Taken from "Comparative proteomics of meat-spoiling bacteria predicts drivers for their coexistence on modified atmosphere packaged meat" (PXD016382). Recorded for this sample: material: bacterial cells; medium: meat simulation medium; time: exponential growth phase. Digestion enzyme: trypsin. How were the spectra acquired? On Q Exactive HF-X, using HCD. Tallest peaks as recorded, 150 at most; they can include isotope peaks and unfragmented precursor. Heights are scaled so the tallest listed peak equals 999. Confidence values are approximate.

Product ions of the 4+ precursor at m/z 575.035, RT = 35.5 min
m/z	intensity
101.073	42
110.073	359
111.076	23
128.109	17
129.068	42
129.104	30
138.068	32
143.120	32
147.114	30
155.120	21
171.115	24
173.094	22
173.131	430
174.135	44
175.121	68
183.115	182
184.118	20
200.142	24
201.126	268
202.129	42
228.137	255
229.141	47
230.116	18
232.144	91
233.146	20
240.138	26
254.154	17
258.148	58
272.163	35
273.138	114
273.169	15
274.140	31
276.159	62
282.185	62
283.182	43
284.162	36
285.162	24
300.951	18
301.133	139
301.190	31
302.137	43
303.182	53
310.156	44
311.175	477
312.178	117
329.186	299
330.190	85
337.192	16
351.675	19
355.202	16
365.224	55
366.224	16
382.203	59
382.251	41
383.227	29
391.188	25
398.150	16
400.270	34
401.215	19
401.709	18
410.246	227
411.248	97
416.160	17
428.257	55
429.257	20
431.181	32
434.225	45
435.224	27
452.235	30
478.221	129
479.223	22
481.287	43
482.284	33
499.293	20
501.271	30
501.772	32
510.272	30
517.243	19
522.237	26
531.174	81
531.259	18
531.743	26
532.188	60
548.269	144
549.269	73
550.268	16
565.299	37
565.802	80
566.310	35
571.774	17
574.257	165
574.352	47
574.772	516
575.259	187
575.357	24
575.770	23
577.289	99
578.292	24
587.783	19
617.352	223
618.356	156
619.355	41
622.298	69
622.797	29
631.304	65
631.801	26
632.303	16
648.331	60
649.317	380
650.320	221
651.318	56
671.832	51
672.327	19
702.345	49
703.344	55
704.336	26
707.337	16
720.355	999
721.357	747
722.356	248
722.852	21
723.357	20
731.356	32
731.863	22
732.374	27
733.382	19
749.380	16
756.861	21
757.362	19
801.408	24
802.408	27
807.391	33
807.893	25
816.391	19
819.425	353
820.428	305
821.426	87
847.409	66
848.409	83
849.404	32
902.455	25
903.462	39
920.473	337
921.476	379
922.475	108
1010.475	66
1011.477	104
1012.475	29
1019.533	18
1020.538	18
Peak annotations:
147.114	y1 +K
276.159	y2 +E
391.188	y3 +D
478.221	y4 +S
577.289	y5 +V
648.331	y6 +A
749.380	y7 +T
201.126	b2 +SI
510.272	b5 +TAH
587.783	b11++
631.304	b12++ +S
731.356	b14++ +VT
1011.477	b20++
129.104	y1-H2O
258.148	y2-H2O
183.115	b2-H2O
284.162	b3-H2O
355.202	b4-H2O
704.336	b7-H2O
522.237	b10-H2O++
622.298	b12-H2O++
671.832	b13-H2O++
816.391	b16-H2O++
173.131	a2
254.154	TAV-H2O internal
272.163	TAV internal
302.137	VSD internal
310.156	TAH internal
431.181	VSDE internal
110.073	imm(H)
111.076	imm(H) isotope
174.135	a2 isotope
184.118	b2-H2O isotope
202.129	b2 isotope
273.169	TAV internal isotope
479.223	y4 isotope
578.292	y5 isotope
622.797	b12-H2O++ isotope
631.801	b12++ isotope
632.303	b12++ 2nd isotope
731.863	b14++ isotope
Plausible peptides:
  SITAHPDSDHLSVTSTAVSDEK - 99%
Elemental formula: C95H153N27O39
Monoisotopic mass: 2296.0819 Da
Intensity explained: 21%
Backbone bonds with an ion: 12 of 21
Stretches of unproven order: S1-I2, T3-H5, P6-L11, V13-T14
Another precursor seems to contribute: GAVTVATNMAGR (2+), giving b2 129.068, y1 175.121, b3 228.137, y2 232.144, y3 303.182, b4 329.186, b5 428.257, y4 434.225, b6 499.293, y5 548.269, y6 649.317, y7 720.355, y8 819.425, y9 920.473